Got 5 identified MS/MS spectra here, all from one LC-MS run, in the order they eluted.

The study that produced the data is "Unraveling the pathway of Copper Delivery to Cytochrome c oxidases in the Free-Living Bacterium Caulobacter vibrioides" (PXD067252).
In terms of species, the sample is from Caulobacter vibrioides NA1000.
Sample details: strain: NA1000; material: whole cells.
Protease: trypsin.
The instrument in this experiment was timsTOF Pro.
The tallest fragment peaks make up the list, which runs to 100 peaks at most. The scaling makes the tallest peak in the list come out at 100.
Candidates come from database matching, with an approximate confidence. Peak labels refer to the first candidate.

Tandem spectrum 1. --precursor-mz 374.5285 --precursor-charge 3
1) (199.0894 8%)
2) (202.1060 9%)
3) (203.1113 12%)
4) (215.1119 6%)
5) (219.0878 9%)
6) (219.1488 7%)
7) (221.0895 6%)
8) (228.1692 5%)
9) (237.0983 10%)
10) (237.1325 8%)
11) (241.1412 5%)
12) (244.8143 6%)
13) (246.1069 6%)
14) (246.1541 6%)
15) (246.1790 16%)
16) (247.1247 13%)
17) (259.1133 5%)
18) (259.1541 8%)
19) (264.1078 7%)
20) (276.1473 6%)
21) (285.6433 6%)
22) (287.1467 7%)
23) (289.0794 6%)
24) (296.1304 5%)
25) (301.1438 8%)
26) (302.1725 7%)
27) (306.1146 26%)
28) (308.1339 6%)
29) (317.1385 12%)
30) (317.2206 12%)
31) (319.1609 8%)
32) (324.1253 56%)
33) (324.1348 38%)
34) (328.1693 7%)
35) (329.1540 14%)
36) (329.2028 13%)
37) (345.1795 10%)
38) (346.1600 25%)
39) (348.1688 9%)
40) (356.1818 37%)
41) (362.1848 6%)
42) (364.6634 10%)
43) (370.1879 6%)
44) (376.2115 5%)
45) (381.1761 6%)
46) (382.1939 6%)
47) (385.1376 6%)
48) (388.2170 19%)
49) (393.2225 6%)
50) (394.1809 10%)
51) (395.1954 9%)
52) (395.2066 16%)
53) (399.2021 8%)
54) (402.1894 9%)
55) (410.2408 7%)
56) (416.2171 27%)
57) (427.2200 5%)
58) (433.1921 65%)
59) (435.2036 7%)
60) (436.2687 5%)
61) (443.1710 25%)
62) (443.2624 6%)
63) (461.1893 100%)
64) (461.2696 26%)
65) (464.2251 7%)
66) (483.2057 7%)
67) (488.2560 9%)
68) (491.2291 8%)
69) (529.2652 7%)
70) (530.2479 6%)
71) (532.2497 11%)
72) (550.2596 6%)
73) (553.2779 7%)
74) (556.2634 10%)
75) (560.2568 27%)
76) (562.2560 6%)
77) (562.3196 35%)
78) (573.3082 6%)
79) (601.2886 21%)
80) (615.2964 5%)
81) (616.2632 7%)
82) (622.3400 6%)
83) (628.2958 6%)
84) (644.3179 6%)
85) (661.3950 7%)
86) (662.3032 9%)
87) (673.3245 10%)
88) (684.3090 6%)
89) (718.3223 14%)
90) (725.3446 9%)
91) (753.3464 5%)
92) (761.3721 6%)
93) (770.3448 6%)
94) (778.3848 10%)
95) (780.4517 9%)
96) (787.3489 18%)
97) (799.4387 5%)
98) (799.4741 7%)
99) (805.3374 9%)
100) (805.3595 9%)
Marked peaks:
m/z 246.1790: y(2)
m/z 317.2206: y(3)
m/z 461.2696: y(5)
m/z 562.3196: y(6)
m/z 661.3950: y(7)
m/z 324.1348: b(3)
m/z 461.1893: b(4)
m/z 560.2568: b(5)
m/z 718.3223: b(7)
m/z 805.3595: b(8)
m/z 228.1692: y(2)-H2O
m/z 443.2624: y(5)-H2O
m/z 780.4517: y(8)-H2O
m/z 306.1146: b(3)-H2O
m/z 443.1710: b(4)-H2O
m/z 787.3489: b(8)-H2O
m/z 394.1809: b(8)-H2O++
m/z 296.1304: a(3)
m/z 433.1921: a(4)
m/z 246.1069: internal TGS
m/z 345.1795: internal VTGS
m/z 346.1600: internal AHH
m/z 395.2066: internal HVTG
Likeliest peptide: DAHHVTGSAVK
Probability correct: 0.99
Modified residues: none; Formula: C47H76N16O16; From protein: Argininosuccinate lyase (argH, Q9A683); Species: Caulobacter vibrioides

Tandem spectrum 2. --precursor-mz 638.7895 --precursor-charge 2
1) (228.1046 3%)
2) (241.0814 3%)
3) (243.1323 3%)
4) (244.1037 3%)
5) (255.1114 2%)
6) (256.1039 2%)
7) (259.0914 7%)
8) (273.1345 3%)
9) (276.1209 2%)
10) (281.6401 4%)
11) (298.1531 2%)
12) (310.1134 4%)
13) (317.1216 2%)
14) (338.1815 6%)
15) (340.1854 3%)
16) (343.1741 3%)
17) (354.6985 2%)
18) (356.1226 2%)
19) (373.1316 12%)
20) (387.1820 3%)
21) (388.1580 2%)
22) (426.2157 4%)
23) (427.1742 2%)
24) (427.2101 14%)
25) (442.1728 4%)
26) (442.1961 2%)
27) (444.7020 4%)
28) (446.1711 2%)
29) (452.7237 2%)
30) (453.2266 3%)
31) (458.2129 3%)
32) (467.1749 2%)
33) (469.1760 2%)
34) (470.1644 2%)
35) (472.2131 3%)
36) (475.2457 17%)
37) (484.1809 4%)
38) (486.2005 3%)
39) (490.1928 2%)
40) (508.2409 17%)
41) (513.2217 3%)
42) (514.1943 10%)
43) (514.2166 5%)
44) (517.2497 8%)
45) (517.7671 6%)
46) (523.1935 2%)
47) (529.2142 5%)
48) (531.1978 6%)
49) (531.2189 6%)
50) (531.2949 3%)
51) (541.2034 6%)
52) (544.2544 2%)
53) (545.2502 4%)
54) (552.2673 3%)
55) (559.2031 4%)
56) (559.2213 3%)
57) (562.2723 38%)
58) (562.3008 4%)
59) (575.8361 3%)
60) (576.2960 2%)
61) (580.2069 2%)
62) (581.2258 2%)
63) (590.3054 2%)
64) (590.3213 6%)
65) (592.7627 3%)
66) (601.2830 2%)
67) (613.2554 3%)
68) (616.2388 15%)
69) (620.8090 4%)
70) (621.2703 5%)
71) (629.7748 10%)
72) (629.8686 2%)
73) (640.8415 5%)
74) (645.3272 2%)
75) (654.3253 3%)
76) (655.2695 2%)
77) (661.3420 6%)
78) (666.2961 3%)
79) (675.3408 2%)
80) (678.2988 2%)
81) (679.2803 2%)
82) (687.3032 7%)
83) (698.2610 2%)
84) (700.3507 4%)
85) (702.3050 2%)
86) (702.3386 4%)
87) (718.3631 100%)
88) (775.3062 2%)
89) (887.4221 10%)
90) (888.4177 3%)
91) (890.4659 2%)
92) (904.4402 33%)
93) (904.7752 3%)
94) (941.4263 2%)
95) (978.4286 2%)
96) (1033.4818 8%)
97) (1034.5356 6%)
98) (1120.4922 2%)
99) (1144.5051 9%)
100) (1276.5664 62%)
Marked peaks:
m/z 338.1815: y(2)
m/z 475.2457: y(3)
m/z 562.2723: y(4)
m/z 661.3420: y(5)
m/z 718.3631: y(6)
m/z 904.4402: y(7)
m/z 452.7237: y(7)++
m/z 1033.4818: y(8)
m/z 517.2497: y(8)++
m/z 373.1316: b(4)
m/z 559.2213: b(5)
m/z 616.2388: b(6)
m/z 458.2129: y(3)-NH3
m/z 544.2544: y(4)-H2O
m/z 545.2502: y(4)-NH3
m/z 700.3507: y(6)-H2O
m/z 887.4221: y(7)-NH3
m/z 508.2409: y(8)-H2O++
m/z 1144.5051: y(9)-H2O
m/z 541.2034: b(5)-H2O
m/z 531.2189: a(5)
m/z 629.7748: precursor-H2O++
m/z 1276.5664: precursor
m/z 241.0814: internal EE-H2O
m/z 259.0914: internal EE
m/z 343.1741: internal WGV
m/z 388.1580: internal SHY
m/z 888.4177: y(7)-NH3 13C
Likeliest peptide: GGEEWGVSHYR
Probability correct: 0.99
Modified residues: none; Formula: C56H77N17O18; From protein: Cyclopropane fatty acid synthase-like protein (CCNA_02684, A0A0H3CCT6); Species: Caulobacter vibrioides

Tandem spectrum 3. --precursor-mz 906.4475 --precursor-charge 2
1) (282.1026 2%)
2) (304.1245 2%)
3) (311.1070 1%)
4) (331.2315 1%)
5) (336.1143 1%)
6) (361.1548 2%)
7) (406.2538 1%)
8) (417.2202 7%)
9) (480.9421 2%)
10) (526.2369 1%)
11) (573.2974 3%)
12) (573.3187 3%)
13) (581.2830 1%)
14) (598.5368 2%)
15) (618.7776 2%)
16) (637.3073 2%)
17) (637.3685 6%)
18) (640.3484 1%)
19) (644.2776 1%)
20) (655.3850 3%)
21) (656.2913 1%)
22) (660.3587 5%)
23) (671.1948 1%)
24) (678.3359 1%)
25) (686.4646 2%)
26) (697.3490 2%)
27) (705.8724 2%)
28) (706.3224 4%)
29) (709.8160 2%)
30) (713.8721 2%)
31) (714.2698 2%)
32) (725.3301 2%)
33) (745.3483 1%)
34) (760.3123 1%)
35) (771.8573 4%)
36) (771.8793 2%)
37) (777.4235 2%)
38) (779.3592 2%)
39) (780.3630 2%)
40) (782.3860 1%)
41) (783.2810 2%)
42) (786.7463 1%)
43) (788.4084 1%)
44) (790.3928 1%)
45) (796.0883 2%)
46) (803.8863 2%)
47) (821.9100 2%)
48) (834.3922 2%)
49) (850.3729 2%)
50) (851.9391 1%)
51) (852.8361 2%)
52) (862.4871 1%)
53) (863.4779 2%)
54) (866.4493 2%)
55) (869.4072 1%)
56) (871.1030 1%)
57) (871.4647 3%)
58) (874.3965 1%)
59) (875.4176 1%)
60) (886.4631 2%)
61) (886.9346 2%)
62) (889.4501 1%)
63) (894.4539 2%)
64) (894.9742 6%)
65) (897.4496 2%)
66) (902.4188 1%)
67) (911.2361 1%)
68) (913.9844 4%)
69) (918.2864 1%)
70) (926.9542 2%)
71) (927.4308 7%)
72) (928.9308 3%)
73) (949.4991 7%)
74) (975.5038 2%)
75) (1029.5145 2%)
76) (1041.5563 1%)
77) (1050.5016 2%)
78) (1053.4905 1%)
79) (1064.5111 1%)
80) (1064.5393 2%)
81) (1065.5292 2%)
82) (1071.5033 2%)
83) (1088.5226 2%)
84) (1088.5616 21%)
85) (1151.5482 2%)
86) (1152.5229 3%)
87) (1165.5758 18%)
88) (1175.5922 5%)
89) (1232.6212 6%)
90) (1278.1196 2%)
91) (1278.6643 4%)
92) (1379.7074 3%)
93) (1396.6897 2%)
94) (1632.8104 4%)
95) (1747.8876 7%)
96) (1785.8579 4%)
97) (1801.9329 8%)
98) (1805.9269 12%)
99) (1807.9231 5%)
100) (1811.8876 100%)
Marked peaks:
m/z 331.2315: y(3)
m/z 660.3587: y(7)
m/z 1088.5616: y(11)
m/z 1175.5922: y(12)
m/z 1232.6212: y(13)
m/z 771.8573: y(15)++
m/z 417.2202: b(4)
m/z 637.3073: b(6)
m/z 1152.5229: b(11)
m/z 706.3224: b(7)-H2O
m/z 1088.5226: b(11)-CH4SO
m/z 897.4496: precursor-H2O++
m/z 1811.8876: precursor
Likeliest peptide: IGVM[Oxidation]YGSPETTTGGNALK
Probability correct: 0.90
Modified residues: oxidation on M4; Formula: C77H126N20O28S; From protein: Protein RecA (recA, B8H3I7); Species: Caulobacter vibrioides

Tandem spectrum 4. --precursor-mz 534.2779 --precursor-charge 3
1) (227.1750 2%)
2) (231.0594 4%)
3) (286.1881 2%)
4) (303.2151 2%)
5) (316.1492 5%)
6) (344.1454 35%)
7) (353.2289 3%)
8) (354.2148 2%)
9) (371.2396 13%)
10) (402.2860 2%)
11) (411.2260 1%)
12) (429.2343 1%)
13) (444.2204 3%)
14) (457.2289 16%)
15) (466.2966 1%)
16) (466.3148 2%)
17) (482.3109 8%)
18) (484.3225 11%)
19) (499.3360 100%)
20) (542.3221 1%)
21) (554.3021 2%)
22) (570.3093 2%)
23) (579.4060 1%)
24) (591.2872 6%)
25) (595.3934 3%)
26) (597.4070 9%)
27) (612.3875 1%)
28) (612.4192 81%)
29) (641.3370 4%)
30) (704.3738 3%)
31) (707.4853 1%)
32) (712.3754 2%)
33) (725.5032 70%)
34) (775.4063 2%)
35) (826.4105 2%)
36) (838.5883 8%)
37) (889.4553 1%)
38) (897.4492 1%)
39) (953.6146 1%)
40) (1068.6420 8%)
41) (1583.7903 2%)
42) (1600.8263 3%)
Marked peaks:
m/z 554.3021: y(4)
m/z 641.3370: y(5)
m/z 712.3754: y(6)
m/z 826.4105: y(7)
m/z 897.4492: y(8)
m/z 444.2204: b(4)
m/z 591.2872: b(5)
m/z 704.3738: b(6)
m/z 775.4063: b(7)
m/z 889.4553: b(8)
m/z 570.3093: y(10)-H2O++
m/z 1600.8263: precursor
Likeliest peptide: TRADFLANASHELR
Probability correct: 0.90
Modified residues: none; Formula: C68H109N23O22; From protein: histidine kinase (phoR, A0A0H3C6G0); Species: Caulobacter vibrioides
Another precursor seems to contribute: DDIIIPVRK, charge 2, m/z 534.82; its peaks: b(2) 231.0594, y(2) 303.2151, b(3) 344.1454, b(4) 457.2289, y(4) 499.3360, y(5) 612.4192, y(6) 725.5032, y(7) 838.5883, y(8) 953.6146

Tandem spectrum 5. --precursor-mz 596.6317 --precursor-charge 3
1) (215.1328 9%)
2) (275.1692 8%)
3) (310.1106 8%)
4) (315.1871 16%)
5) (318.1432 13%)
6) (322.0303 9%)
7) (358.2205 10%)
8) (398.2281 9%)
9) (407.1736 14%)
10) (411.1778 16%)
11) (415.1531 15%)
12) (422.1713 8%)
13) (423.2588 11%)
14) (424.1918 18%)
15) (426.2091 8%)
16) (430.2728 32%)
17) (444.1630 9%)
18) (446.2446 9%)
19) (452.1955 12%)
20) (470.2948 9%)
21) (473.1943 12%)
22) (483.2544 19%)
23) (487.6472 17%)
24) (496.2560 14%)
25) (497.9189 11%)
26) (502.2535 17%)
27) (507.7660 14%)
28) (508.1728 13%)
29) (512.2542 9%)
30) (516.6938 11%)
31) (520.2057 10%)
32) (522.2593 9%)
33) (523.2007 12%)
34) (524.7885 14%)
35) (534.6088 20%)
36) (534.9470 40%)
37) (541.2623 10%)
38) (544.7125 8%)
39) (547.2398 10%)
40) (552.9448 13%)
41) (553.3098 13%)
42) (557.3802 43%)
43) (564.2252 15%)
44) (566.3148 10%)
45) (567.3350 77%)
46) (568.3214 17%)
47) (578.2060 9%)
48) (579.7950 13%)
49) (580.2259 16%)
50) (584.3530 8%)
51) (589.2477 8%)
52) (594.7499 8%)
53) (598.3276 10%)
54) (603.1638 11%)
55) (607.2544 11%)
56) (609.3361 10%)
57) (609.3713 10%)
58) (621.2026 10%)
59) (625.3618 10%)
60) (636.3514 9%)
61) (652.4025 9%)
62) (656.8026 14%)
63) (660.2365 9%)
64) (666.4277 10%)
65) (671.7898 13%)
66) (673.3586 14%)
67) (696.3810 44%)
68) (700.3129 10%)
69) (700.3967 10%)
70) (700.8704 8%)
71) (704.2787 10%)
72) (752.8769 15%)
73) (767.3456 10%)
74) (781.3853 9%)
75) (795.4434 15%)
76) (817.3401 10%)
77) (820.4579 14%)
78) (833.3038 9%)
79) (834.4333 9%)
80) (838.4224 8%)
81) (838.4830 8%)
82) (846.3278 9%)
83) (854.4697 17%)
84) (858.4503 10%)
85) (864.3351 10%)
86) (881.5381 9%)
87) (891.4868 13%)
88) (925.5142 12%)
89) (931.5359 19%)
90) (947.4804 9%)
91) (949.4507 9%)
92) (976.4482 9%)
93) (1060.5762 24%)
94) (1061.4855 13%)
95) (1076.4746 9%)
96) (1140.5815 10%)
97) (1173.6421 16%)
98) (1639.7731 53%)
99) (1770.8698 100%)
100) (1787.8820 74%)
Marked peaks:
m/z 430.2728: y(4)
m/z 567.3350: y(5)
m/z 696.3810: y(6)
m/z 795.4434: y(7)
m/z 398.2281: y(7)++
m/z 598.3276: y(11)++
m/z 752.8769: y(14)++
m/z 502.2535: y(14)+++
m/z 534.6088: y(15)+++
m/z 524.7885: y(10)-H2O++
m/z 704.2787: b(6)-H2O
m/z 1787.8820: precursor
Likeliest peptide: WPGHDEASLVEHVVGR
Probability correct: 0.90
Modified residues: none; Formula: C79H118N24O24; From protein: Conserved hypothetical membrane protein (CCNA_00402, A0A0H3C5T1); Species: Caulobacter vibrioides